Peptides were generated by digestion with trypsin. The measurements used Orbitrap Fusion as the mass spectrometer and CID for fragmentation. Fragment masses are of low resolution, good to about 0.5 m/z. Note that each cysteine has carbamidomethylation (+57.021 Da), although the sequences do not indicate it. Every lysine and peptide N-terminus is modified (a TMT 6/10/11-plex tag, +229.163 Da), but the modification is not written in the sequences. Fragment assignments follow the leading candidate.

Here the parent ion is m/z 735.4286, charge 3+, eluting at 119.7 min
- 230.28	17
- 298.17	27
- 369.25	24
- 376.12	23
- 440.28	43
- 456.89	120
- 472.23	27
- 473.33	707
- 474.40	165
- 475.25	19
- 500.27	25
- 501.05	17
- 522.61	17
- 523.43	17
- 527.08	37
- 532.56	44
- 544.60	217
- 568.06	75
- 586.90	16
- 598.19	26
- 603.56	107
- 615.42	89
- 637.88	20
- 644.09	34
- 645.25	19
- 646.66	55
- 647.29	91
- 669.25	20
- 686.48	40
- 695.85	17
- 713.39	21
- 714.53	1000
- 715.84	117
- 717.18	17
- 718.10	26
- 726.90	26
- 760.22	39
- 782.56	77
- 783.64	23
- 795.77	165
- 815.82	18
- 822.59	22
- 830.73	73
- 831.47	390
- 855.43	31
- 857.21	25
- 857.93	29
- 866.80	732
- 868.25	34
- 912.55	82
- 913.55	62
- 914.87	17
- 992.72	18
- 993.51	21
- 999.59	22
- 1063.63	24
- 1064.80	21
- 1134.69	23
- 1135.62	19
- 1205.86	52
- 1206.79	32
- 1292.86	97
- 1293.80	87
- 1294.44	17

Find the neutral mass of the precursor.
2203.264 Da, obtained as 3 × (m/z − 1.00728).

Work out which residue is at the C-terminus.
Lysine, written K.

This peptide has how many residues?
Number of residues: 19.

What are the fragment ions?
473.33,y2
544.60,y3
615.42,y4
686.48,y5
912.55,y7
456.89,y7(2+)
999.59,y8
782.56,b6
1063.63,b9
532.56,b9(2+)
1134.69,b10
568.06,b10(2+)
1205.86,b11
603.56,b11(2+)
1292.86,b12
647.29,b12(2+)
795.77,b15(2+)
866.80,b17(2+)
474.40,y2 isotope
783.64,b6 isotope
1135.62,b10 isotope
1206.79,b11 isotope
1293.80,b12 isotope

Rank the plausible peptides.
IGPDGLPLAAASPEAAAPK
Estimated probability: 99%

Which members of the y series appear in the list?
y2, y3, y4, y5, y7 and y8.

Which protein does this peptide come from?
tRNA (guanine(10)-N(2))-methyltransferase (PAPYR_4948, A0ABQ8UIU2), residues 497 to 515.

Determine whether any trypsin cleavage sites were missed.
No missed cleavages.

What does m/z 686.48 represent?
m/z 686.48 is y5: the last 5 residues (AAAPK), charge 1+.